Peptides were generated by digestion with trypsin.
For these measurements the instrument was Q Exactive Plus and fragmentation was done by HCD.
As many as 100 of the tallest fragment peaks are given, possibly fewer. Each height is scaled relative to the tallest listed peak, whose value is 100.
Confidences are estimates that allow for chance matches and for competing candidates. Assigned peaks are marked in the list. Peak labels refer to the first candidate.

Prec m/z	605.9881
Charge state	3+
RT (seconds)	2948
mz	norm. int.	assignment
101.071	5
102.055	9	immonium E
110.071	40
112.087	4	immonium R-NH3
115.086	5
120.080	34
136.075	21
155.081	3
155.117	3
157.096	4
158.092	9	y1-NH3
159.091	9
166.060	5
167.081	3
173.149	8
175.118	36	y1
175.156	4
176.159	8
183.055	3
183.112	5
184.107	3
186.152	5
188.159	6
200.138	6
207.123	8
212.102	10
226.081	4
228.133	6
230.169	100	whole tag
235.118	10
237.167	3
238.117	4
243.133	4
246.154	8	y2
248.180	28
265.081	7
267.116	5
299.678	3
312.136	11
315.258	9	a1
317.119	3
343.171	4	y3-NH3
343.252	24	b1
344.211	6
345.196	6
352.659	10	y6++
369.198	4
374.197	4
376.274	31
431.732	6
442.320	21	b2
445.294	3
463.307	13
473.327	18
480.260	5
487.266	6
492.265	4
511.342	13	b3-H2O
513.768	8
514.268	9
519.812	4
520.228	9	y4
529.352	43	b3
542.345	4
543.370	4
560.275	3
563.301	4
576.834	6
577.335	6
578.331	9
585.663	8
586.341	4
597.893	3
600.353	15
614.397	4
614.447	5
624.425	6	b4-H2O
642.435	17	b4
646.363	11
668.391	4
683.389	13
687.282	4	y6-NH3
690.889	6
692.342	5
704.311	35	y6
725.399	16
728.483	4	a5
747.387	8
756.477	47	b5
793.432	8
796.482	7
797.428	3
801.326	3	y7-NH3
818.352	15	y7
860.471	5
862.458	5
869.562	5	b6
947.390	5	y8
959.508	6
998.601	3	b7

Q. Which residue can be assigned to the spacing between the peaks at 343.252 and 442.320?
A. The gap equals 99.068 and corresponds to valine (V), which has a residue mass of 99.068.

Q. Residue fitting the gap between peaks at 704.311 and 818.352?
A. A gap of 114.041 fits asparagine (N), residue mass 114.043.

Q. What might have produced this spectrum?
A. [+229.1629]-LVSINLENPSC[+57.0215]NAR (confidence 99%)

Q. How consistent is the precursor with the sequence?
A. m/z calculated: 605.9910. Resulting error: -4.8 ppm.

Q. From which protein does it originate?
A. Proto-oncogene c-Rel (Rel, P15307), residues 486 to 499.

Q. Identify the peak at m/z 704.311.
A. Assignment for m/z 704.311: y6, i.e. the last 6 residues (PSCNAR), charge 1+.